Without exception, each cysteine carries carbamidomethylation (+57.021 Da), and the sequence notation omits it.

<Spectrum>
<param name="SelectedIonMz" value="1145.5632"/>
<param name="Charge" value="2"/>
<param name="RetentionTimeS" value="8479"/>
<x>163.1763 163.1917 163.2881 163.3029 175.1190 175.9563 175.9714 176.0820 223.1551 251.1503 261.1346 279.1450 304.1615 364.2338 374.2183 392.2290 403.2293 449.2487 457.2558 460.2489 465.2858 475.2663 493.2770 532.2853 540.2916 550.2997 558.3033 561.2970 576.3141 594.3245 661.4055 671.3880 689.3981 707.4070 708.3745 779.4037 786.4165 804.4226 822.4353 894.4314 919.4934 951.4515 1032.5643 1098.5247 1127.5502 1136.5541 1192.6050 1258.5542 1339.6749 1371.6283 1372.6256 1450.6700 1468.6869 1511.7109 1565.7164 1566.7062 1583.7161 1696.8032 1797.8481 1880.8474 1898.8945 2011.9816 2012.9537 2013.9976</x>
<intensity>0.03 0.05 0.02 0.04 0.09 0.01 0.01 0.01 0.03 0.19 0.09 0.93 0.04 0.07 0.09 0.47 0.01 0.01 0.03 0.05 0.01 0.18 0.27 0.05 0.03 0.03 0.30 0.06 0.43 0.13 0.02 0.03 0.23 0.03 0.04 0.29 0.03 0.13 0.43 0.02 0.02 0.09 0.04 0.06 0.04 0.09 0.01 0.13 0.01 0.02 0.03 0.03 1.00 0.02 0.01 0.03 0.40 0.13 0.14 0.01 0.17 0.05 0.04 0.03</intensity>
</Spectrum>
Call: [Formyl]-LHLTTIDPICFGDAFTGVER
Probability: 90%
Modified residues: formylation on the N-terminus; Molecular formula: C102H156N26O32S; Monoisotopic mass: 2289.1100 Da; Precursor error: +0.8 ppm; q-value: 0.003; From protein: Vitellogenin (NEMVEDRAFT_v1g205229, A7S177); Taxon: Nematostella vectensis
Explained peaks: 1468.6869 y13, 279.1450 b2, 392.2290 b3, 576.3141 b5-H2O, 822.4353 b7, 1583.7161 y14, 779.4037 y7, 493.2770 b4, 689.3981 b6-H2O, 251.1503 a2, 475.2663 b4-H2O, 1898.8945 y17, 1797.8481 y16, 594.3245 b5, 1258.5542 y11, 804.4226 b7-H2O, 1696.8032 y15, 1136.5541 precursor-H2O++, 175.1190 y1, 951.4515 y9, 374.2183 b3-H2O, 261.1346 b2-H2O, 364.2338 a3, 1098.5247 y10, 561.2970 y5, 2011.9816 y18, 460.2489 y4, 708.3745 y6, 1032.5643 b9, 304.1615 y2, 707.4070 b6, 1372.6256 y12 M+1, 1450.6700 y13-H2O, 1371.6283 y12, 1511.7109 b13, 919.4934 b8, 894.4314 y8, 1339.6749 b11, 1565.7164 y14-H2O, 1192.6050 b10, 403.2293 y3

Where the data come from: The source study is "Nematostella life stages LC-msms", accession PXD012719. Source organism: Nematostella vectensis. Protease: trypsin. The instrument in this experiment was Q Exactive; ions were fragmented by HCD.